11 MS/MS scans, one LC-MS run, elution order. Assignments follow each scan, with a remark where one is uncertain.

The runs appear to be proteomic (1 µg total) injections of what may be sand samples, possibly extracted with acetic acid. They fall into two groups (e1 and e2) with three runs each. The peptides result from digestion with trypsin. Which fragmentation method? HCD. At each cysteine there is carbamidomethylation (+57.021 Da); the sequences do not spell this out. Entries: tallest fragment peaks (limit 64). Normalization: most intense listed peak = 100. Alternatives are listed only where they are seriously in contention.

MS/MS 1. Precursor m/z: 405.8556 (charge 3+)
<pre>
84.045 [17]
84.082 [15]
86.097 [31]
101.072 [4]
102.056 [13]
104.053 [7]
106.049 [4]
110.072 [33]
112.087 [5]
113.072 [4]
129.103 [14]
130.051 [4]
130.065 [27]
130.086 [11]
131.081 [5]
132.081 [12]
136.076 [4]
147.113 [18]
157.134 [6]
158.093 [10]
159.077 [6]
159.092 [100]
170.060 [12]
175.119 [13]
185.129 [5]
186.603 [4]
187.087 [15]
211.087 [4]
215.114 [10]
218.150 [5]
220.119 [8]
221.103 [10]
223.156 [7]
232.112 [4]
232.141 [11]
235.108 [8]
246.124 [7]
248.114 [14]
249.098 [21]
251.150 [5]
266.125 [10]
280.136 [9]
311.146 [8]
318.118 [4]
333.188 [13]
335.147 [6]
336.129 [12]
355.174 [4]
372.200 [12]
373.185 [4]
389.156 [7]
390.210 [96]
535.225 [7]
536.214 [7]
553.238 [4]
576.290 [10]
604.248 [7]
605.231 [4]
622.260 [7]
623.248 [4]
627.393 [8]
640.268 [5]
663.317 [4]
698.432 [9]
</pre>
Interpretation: QHSAESWGTGR (high)
Modifications: none
Calculated monoisotopic mass: 1214.5428 Da
Bonds covered: 7 of 10
Observed mass: 1214.545 Da
Fragment annotation:
<pre>
84.045 [17] "imm E-H2O"
84.082 [15] "none"
86.097 [31] "none"
101.072 [4] "a1"
102.056 [13] "imm E"
104.053 [7] "none"
106.049 [4] "none"
110.072 [33] "imm H"
112.087 [5] "imm R-NH3"
113.072 [4] "none"
129.103 [14] "none"
130.051 [4] "none"
130.065 [27] "none"
130.086 [11] "none"
131.081 [5] "internal SA-CO"
132.081 [12] "none"
136.076 [4] "none"
147.113 [18] "none"
157.134 [6] "none"
158.093 [10] "y1-NH3"
159.077 [6] "internal SA"
159.092 [100] "imm W"
170.060 [12] "none"
175.119 [13] "y1"
185.129 [5] "none"
186.603 [4] "y4-H2O(2+)"
187.087 [15] "none"
211.087 [4] "none"
215.114 [10] "y2-NH3"
218.150 [5] "none"
220.119 [8] "none"
221.103 [10] "none"
223.156 [7] "none"
232.112 [4] "none"
232.141 [11] "y2"
235.108 [8] "none"
246.124 [7] "none"
248.114 [14] "b2-H2O"
249.098 [21] "b2-NH3"
251.150 [5] "none"
266.125 [10] "b2"
280.136 [9] "y5-NH3(2+)"
311.146 [8] "none"
318.118 [4] "none"
333.188 [13] "y3"
335.147 [6] "b3-H2O"
336.129 [12] "b3-NH3"
355.174 [4] "none"
372.200 [12] "y4-H2O"
373.185 [4] "y4-NH3"
389.156 [7] "none"
390.210 [96] "y4"
535.225 [7] "b5-H2O"
536.214 [7] "b5-NH3"
553.238 [4] "b5"
576.290 [10] "y5"
604.248 [7] "none"
605.231 [4] "none"
622.260 [7] "b6-H2O"
623.248 [4] "b6-NH3"
627.393 [8] "none"
640.268 [5] "b6"
663.317 [4] "y6"
698.432 [9] "none"
</pre>

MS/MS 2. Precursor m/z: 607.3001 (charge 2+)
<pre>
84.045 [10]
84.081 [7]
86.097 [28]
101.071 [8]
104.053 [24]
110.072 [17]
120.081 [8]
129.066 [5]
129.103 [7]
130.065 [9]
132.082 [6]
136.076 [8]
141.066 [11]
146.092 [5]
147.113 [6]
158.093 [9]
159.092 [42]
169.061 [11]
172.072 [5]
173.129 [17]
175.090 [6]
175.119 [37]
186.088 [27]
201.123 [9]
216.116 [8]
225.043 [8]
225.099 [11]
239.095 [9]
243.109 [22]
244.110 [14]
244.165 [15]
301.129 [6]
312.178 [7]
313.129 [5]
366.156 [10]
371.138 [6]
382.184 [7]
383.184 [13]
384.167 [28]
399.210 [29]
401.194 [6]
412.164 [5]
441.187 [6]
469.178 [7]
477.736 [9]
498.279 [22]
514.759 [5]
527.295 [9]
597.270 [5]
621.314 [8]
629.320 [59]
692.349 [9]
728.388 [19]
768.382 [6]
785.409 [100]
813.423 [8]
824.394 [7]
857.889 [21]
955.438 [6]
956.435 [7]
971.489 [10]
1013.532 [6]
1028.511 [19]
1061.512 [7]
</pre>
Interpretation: ANGWGVMVSHR (high)
Modifications: none
Calculated monoisotopic mass: 1212.5822 Da
Bonds covered: 9 of 10
Observed mass: 1212.586 Da
Fragment annotation:
<pre>
84.045 [10] "none"
84.081 [7] "none"
86.097 [28] "none"
101.071 [8] "none"
104.053 [24] "imm M"
110.072 [17] "imm H"
120.081 [8] "none"
129.066 [5] "none"
129.103 [7] "none"
130.065 [9] "none"
132.082 [6] "none"
136.076 [8] "none"
141.066 [11] "none"
146.092 [5] "none"
147.113 [6] "none"
158.093 [9] "a2"
159.092 [42] "imm W"
169.061 [11] "b2-NH3"
172.072 [5] "internal NG"
173.129 [17] "none"
175.090 [6] "none"
175.119 [37] "y1"
186.088 [27] "b2"
201.123 [9] "none"
216.116 [8] "internal GW-CO"
225.043 [8] "none"
225.099 [11] "b3-H2O"
239.095 [9] "none"
243.109 [22] "b3"
244.110 [14] "internal GW"
244.165 [15] "none"
301.129 [6] "internal GWG"
312.178 [7] "y2"
313.129 [5] "none"
366.156 [10] "none"
371.138 [6] "none"
382.184 [7] "y3-NH3"
383.184 [13] "none"
384.167 [28] "none"
399.210 [29] "y3"
401.194 [6] "none"
412.164 [5] "b4-NH3"
441.187 [6] "none"
469.178 [7] "none"
477.736 [9] "y8-NH3(2+)"
498.279 [22] "y4"
514.759 [5] "y9(2+)"
527.295 [9] "none"
597.270 [5] "none"
621.314 [8] "none"
629.320 [59] "y5"
692.349 [9] "none"
728.388 [19] "y6"
768.382 [6] "y7-NH3"
785.409 [100] "y7"
813.423 [8] "none"
824.394 [7] "none"
857.889 [21] "none"
955.438 [6] "none"
956.435 [7] "none"
971.489 [10] "y8"
1013.532 [6] "none"
1028.511 [19] "y9"
1061.512 [7] "none"
</pre>

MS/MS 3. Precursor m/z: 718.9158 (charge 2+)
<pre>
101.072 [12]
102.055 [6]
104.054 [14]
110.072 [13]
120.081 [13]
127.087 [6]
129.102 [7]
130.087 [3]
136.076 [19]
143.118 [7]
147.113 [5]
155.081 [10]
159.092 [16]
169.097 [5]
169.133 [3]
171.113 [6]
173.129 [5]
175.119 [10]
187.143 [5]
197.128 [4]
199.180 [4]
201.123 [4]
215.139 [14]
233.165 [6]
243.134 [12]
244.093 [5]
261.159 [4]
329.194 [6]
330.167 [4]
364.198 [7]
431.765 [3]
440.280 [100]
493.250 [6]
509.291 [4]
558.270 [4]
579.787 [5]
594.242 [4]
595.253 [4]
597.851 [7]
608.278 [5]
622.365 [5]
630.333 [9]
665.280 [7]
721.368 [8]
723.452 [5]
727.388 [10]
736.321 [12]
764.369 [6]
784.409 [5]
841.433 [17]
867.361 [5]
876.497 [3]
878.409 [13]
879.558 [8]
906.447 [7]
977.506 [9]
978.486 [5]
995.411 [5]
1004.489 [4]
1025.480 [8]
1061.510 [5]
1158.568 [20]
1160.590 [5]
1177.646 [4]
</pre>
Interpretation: IESLDPALIRPGR (fairly high)
Modifications: none
Calculated monoisotopic mass: 1435.8147 Da
Bonds covered: 5 of 12
Observed mass: 1435.817 Da
Fragment annotation:
<pre>
101.072 [12] "none"
102.055 [6] "imm E"
104.054 [14] "none"
110.072 [13] "none"
120.081 [13] "none"
127.087 [6] "none"
129.102 [7] "none"
130.087 [3] "none"
136.076 [19] "none"
143.118 [7] "none"
147.113 [5] "none"
155.081 [10] "none"
159.092 [16] "none"
169.097 [5] "none"
169.133 [3] "none"
171.113 [6] "none"
173.129 [5] "none"
175.119 [10] "y1"
187.143 [5] "none"
197.128 [4] "none"
199.180 [4] "none"
201.123 [4] "none"
215.139 [14] "a2"
233.165 [6] "none"
243.134 [12] "b2"
244.093 [5] "none"
261.159 [4] "none"
329.194 [6] "y3"
330.167 [4] "b3"
364.198 [7] "none"
431.765 [3] "y8-NH3(2+)"
440.280 [100] "y8(2+)"
493.250 [6] "none"
509.291 [4] "none"
558.270 [4] "none"
579.787 [5] "none"
594.242 [4] "none"
595.253 [4] "none"
597.851 [7] "y11(2+)"
608.278 [5] "none"
622.365 [5] "none"
630.333 [9] "none"
665.280 [7] "none"
721.368 [8] "none"
723.452 [5] "none"
727.388 [10] "none"
736.321 [12] "none"
764.369 [6] "none"
784.409 [5] "none"
841.433 [17] "none"
867.361 [5] "none"
876.497 [3] "none"
878.409 [13] "none"
879.558 [8] "y8"
906.447 [7] "none"
977.506 [9] "none"
978.486 [5] "none"
995.411 [5] "none"
1004.489 [4] "none"
1025.480 [8] "none"
1061.510 [5] "none"
1158.568 [20] "none"
1160.590 [5] "none"
1177.646 [4] "none"
</pre>
Probable co-eluting peptide: AVDQFNGVDFNGR (2+, m/z 719.84): b2 171.113, y4 493.250, y5 608.278, y7 764.369, y8 878.409, y9 1025.480

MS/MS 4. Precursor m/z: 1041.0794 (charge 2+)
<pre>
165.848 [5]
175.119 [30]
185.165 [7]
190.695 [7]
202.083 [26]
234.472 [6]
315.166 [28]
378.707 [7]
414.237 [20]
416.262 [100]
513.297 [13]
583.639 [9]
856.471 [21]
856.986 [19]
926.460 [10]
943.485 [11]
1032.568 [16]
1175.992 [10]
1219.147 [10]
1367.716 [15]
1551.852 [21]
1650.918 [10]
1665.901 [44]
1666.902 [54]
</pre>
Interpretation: SNLVVIAATNRPNSIDGALR (fairly high)
Modifications: none
Calculated monoisotopic mass: 2080.1389 Da
Bonds covered: 6 of 19
Observed mass: 2080.144 Da
Fragment annotation:
<pre>
165.848 [5] "none"
175.119 [30] "y1"
185.165 [7] "none"
190.695 [7] "none"
202.083 [26] "b2"
234.472 [6] "none"
315.166 [28] "b3"
378.707 [7] "none"
414.237 [20] "b4"
416.262 [100] "y4"
513.297 [13] "b5"
583.639 [9] "none"
856.471 [21] "none"
856.986 [19] "none"
926.460 [10] "none"
943.485 [11] "none"
1032.568 [16] "parent-NH3(2+)"
1175.992 [10] "none"
1219.147 [10] "none"
1367.716 [15] "y13-NH3"
1551.852 [21] "y15-NH3"
1650.918 [10] "y16-NH3"
1665.901 [44] "b16"
1666.902 [54] "b16 iso1"
</pre>

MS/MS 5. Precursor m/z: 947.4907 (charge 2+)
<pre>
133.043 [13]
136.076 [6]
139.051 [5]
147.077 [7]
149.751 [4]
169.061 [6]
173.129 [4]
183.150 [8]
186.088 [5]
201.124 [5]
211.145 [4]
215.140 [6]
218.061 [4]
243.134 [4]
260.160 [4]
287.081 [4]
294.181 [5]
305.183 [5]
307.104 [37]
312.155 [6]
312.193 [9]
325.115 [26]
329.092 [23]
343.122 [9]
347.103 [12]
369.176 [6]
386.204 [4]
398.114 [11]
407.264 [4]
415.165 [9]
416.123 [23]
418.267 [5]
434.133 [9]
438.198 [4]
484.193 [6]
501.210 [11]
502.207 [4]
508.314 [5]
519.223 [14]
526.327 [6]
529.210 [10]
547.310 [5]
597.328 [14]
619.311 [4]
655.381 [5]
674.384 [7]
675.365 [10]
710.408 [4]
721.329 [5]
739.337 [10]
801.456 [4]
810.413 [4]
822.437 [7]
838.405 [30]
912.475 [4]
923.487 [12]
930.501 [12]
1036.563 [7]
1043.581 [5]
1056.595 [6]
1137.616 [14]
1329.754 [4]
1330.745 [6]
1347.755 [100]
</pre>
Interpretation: EGCSIPITLTFQELTGK (high)
Modifications: only the fixed ones
Calculated monoisotopic mass: 1892.9554 Da
Bonds covered: 11 of 16
Observed mass: 1892.967 Da
Fragment annotation:
<pre>
133.043 [13] "imm C(cam)"
136.076 [6] "none"
139.051 [5] "none"
147.077 [7] "none"
149.751 [4] "none"
169.061 [6] "b2-H2O"
173.129 [4] "internal SI-CO"
183.150 [8] "internal IP-CO"
186.088 [5] "none"
201.124 [5] "internal SI"
211.145 [4] "internal IP"
215.140 [6] "internal IT"
218.061 [4] "internal GC"
243.134 [4] "internal EL"
260.160 [4] "none"
287.081 [4] "none"
294.181 [5] "internal PIT-H2O"
305.183 [5] "y3"
307.104 [37] "none"
312.155 [6] "none"
312.193 [9] "internal PIT"
325.115 [26] "none"
329.092 [23] "b3-H2O"
343.122 [9] "none"
347.103 [12] "b3"
369.176 [6] "none"
386.204 [4] "none"
398.114 [11] "none"
407.264 [4] "none"
415.165 [9] "none"
416.123 [23] "b4-H2O"
418.267 [5] "y4"
434.133 [9] "b4"
438.198 [4] "none"
484.193 [6] "none"
501.210 [11] "none"
502.207 [4] "none"
508.314 [5] "none"
519.223 [14] "none"
526.327 [6] "internal PITLT"
529.210 [10] "b5-H2O"
547.310 [5] "y5"
597.328 [14] "none"
619.311 [4] "none"
655.381 [5] "none"
674.384 [7] "y12(2+)"
675.365 [10] "y6"
710.408 [4] "none"
721.329 [5] "none"
739.337 [10] "none"
801.456 [4] "none"
810.413 [4] "none"
822.437 [7] "y7"
838.405 [30] "none"
912.475 [4] "none"
923.487 [12] "y8"
930.501 [12] "none"
1036.563 [7] "y9"
1043.581 [5] "none"
1056.595 [6] "none"
1137.616 [14] "y10"
1329.754 [4] "y12-H2O"
1330.745 [6] "none"
1347.755 [100] "y12"
</pre>

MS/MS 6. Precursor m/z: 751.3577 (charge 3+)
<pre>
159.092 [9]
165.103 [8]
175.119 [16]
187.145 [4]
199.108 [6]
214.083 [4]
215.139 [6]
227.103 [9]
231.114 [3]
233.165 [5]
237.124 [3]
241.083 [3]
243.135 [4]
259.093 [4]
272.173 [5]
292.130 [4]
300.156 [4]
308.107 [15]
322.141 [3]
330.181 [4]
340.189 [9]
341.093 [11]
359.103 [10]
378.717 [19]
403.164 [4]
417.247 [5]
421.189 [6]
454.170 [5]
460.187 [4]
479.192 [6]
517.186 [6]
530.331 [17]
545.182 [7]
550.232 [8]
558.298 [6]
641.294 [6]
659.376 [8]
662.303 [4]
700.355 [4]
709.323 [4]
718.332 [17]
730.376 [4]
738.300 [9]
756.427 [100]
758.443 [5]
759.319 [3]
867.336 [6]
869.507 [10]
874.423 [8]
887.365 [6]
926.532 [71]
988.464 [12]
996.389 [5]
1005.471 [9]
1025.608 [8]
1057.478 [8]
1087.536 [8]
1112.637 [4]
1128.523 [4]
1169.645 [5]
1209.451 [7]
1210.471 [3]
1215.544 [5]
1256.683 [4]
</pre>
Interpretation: FCLEGMEESGSVGLPELLER (high)
Modifications: only the fixed ones
Calculated monoisotopic mass: 2251.0501 Da
Bonds covered: 16 of 19
Observed mass: 2251.051 Da
Fragment annotation:
<pre>
159.092 [9] "none"
165.103 [8] "none"
175.119 [16] "y1"
187.145 [4] "none"
199.108 [6] "internal PE-CO"
214.083 [4] "none"
215.139 [6] "internal LE-CO"
227.103 [9] "internal PE"
231.114 [3] "none"
233.165 [5] "none"
237.124 [3] "none"
241.083 [3] "internal EE-H2O"
243.135 [4] "internal LE"
259.093 [4] "internal EE"
272.173 [5] "none"
292.130 [4] "none"
300.156 [4] "internal LEG"
308.107 [15] "b2"
322.141 [3] "none"
330.181 [4] "none"
340.189 [9] "internal LPE"
341.093 [11] "none"
359.103 [10] "none"
378.717 [19] "y6(2+)"
403.164 [4] "internal CLE"
417.247 [5] "y3"
421.189 [6] "b3"
454.170 [5] "none"
460.187 [4] "internal CLEG"
479.192 [6] "none"
517.186 [6] "none"
530.331 [17] "y4"
545.182 [7] "none"
550.232 [8] "b4"
558.298 [6] "none"
641.294 [6] "none"
659.376 [8] "y5"
662.303 [4] "none"
700.355 [4] "none"
709.323 [4] "none"
718.332 [17] "none"
730.376 [4] "none"
738.300 [9] "b6"
756.427 [100] "y6"
758.443 [5] "none"
759.319 [3] "none"
867.336 [6] "b7"
869.507 [10] "y7"
874.423 [8] "none"
887.365 [6] "none"
926.532 [71] "y8"
988.464 [12] "none"
996.389 [5] "b8"
1005.471 [9] "none"
1025.608 [8] "y9"
1057.478 [8] "none"
1087.536 [8] "none"
1112.637 [4] "y10"
1128.523 [4] "none"
1169.645 [5] "y11"
1209.451 [7] "b11-H2O"
1210.471 [3] "none"
1215.544 [5] "none"
1256.683 [4] "y12"
</pre>

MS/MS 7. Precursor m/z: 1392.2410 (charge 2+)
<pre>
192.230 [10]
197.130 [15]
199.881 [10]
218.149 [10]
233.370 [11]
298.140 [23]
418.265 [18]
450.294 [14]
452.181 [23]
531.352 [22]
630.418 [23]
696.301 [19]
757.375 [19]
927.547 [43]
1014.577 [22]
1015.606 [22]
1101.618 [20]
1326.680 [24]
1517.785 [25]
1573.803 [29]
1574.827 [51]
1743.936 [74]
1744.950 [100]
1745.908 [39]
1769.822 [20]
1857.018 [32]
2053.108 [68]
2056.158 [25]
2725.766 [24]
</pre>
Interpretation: LSNGVEMPVIGLGTWQSSPAEVITAVK (fairly high)
Modifications: none
Calculated monoisotopic mass: 2782.4575 Da
Bonds covered: 10 of 26
Observed mass: 2782.467 Da
Fragment annotation:
<pre>
192.230 [10] "none"
197.130 [15] "internal PV"
199.881 [10] "none"
218.149 [10] "none"
233.370 [11] "none"
298.140 [23] "b3-NH3"
418.265 [18] "y4"
450.294 [14] "none"
452.181 [23] "none"
531.352 [22] "y5"
630.418 [23] "y6"
696.301 [19] "none"
757.375 [19] "none"
927.547 [43] "y9"
1014.577 [22] "y10"
1015.606 [22] "none"
1101.618 [20] "y11"
1326.680 [24] "y26-H2O(2+)"
1517.785 [25] "none"
1573.803 [29] "y15"
1574.827 [51] "none"
1743.936 [74] "y17"
1744.950 [100] "y17 iso1"
1745.908 [39] "none"
1769.822 [20] "none"
1857.018 [32] "y18"
2053.108 [68] "y20"
2056.158 [25] "none"
2725.766 [24] "none"
</pre>

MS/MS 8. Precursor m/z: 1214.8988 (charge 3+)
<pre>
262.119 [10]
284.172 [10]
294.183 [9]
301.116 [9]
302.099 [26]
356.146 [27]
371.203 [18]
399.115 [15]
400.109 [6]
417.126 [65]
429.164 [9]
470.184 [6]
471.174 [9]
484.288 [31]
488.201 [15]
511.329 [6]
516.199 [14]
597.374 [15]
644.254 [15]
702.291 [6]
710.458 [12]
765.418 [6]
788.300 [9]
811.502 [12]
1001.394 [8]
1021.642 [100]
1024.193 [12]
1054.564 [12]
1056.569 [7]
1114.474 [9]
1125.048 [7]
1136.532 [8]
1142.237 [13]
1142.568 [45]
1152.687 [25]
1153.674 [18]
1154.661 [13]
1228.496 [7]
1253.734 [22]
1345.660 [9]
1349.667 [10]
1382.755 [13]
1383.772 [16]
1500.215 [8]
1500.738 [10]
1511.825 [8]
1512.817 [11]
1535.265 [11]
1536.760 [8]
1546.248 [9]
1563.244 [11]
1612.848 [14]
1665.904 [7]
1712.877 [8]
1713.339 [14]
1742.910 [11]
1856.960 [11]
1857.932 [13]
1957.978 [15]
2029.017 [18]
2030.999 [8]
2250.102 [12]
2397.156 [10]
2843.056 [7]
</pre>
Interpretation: DSDDVGAGDQGIM[Oxidation]FGYATDETEEAMPLTLLLSHK (low)
Observed mass: 3641.675 Da
Fragment annotation:
<pre>
262.119 [10] "none"
284.172 [10] "y2"
294.183 [9] "none"
301.116 [9] "internal GDQ"
302.099 [26] "none"
356.146 [27] "none"
371.203 [18] "y3"
399.115 [15] "none"
400.109 [6] "none"
417.126 [65] "none"
429.164 [9] "none"
470.184 [6] "none"
471.174 [9] "none"
484.288 [31] "y4"
488.201 [15] "none"
511.329 [6] "y9(2+)"
516.199 [14] "none"
597.374 [15] "y5"
644.254 [15] "none"
702.291 [6] "none"
710.458 [12] "y6"
765.418 [6] "none"
788.300 [9] "none"
811.502 [12] "y7"
1001.394 [8] "none"
1021.642 [100] "y9"
1024.193 [12] "none"
1054.564 [12] "none"
1056.569 [7] "none"
1114.474 [9] "none"
1125.048 [7] "none"
1136.532 [8] "none"
1142.237 [13] "none"
1142.568 [45] "none"
1152.687 [25] "y10"
1153.674 [18] "none"
1154.661 [13] "none"
1228.496 [7] "none"
1253.734 [22] "none"
1345.660 [9] "none"
1349.667 [10] "none"
1382.755 [13] "none"
1383.772 [16] "none"
1500.215 [8] "none"
1500.738 [10] "none"
1511.825 [8] "none"
1512.817 [11] "none"
1535.265 [11] "none"
1536.760 [8] "none"
1546.248 [9] "none"
1563.244 [11] "none"
1612.848 [14] "none"
1665.904 [7] "none"
1712.877 [8] "none"
1713.339 [14] "none"
1742.910 [11] "none"
1856.960 [11] "none"
1857.932 [13] "none"
1957.978 [15] "none"
2029.017 [18] "none"
2030.999 [8] "none"
2250.102 [12] "none"
2397.156 [10] "none"
2843.056 [7] "none"
</pre>

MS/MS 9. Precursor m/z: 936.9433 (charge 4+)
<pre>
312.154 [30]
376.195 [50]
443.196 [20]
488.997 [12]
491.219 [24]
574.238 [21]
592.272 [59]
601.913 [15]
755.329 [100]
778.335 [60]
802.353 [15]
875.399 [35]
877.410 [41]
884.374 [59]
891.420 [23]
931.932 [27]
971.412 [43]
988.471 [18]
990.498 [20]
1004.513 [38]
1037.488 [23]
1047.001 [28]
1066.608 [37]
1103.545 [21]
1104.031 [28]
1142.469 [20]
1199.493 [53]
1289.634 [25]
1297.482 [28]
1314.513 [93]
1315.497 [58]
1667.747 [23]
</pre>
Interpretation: AGTPVDMMIDAIVPHLEEGDIIIDGGNSEYTDSNR (fairly high)
Modifications: none
Calculated monoisotopic mass: 3743.7295 Da
Bonds covered: 9 of 34
Observed mass: 3743.744 Da
Fragment annotation:
<pre>
312.154 [30] "internal PVD"
376.195 [50] "y3"
443.196 [20] "internal PVDM"
488.997 [12] "none"
491.219 [24] "y4"
574.238 [21] "internal PVDMM"
592.272 [59] "y5"
601.913 [15] "none"
755.329 [100] "y6"
778.335 [60] "none"
802.353 [15] "none"
875.399 [35] "none"
877.410 [41] "none"
884.374 [59] "y7"
891.420 [23] "none"
931.932 [27] "none"
971.412 [43] "y8"
988.471 [18] "none"
990.498 [20] "none"
1004.513 [38] "none"
1037.488 [23] "b20-H2O(2+)"
1047.001 [28] "none"
1066.608 [37] "none"
1103.545 [21] "none"
1104.031 [28] "none"
1142.469 [20] "y10"
1199.493 [53] "y11"
1289.634 [25] "none"
1297.482 [28] "y12-NH3"
1314.513 [93] "y12"
1315.497 [58] "none"
1667.747 [23] "none"
</pre>

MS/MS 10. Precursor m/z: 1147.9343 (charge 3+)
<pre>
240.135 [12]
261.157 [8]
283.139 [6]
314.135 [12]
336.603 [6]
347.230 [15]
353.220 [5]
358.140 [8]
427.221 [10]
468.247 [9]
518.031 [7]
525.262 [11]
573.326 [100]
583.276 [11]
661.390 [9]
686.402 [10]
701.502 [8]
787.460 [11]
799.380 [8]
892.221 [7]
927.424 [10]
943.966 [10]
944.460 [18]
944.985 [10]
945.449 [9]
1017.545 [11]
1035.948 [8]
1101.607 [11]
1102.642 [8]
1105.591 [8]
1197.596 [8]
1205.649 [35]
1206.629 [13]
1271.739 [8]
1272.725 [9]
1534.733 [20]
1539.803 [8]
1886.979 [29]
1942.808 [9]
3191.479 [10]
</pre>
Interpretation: EATQLMNGVLASLNLPAALDDVTSTETLPESLK (fairly high)
Modifications: none
Calculated monoisotopic mass: 3440.7596 Da
Bonds covered: 9 of 32
Observed mass: 3440.781 Da
Fragment annotation:
<pre>
240.135 [12] "internal PAA"
261.157 [8] "none"
283.139 [6] "none"
314.135 [12] "internal PES"
336.603 [6] "none"
347.230 [15] "y3"
353.220 [5] "internal LPAA"
358.140 [8] "none"
427.221 [10] "internal LPES"
468.247 [9] "internal PAALD"
518.031 [7] "none"
525.262 [11] "b5-H2O"
573.326 [100] "y5"
583.276 [11] "internal PAALDD"
661.390 [9] "none"
686.402 [10] "y6"
701.502 [8] "none"
787.460 [11] "y7"
799.380 [8] "none"
892.221 [7] "none"
927.424 [10] "b9-NH3"
943.966 [10] "y18(2+)"
944.460 [18] "b9"
944.985 [10] "none"
945.449 [9] "none"
1017.545 [11] "y9"
1035.948 [8] "none"
1101.607 [11] "none"
1102.642 [8] "none"
1105.591 [8] "y21-NH3(2+)"
1197.596 [8] "b12-H2O"
1205.649 [35] "y11"
1206.629 [13] "none"
1271.739 [8] "none"
1272.725 [9] "none"
1534.733 [20] "y14"
1539.803 [8] "none"
1886.979 [29] "y18"
1942.808 [9] "none"
3191.479 [10] "none"
</pre>

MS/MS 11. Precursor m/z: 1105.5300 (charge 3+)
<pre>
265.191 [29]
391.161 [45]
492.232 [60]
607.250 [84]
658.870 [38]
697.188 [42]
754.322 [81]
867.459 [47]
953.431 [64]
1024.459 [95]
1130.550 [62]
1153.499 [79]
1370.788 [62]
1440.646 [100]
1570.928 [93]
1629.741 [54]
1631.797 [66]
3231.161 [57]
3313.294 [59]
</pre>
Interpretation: FLEDPSQLAEIQQDFLSSLEAAQFDTDEK (fairly high)
Modifications: none
Calculated monoisotopic mass: 3313.5514 Da
Bonds covered: 8 of 28
Observed mass: 3313.568 Da
Fragment annotation:
<pre>
265.191 [29] "none"
391.161 [45] "internal QDF"
492.232 [60] "y4"
607.250 [84] "y5"
658.870 [38] "none"
697.188 [42] "none"
754.322 [81] "y6"
867.459 [47] "none"
953.431 [64] "y8"
1024.459 [95] "y9"
1130.550 [62] "b10"
1153.499 [79] "y10"
1370.788 [62] "none"
1440.646 [100] "y13"
1570.928 [93] "none"
1629.741 [54] "none"
1631.797 [66] "none"
3231.161 [57] "none"
3313.294 [59] "none"
</pre>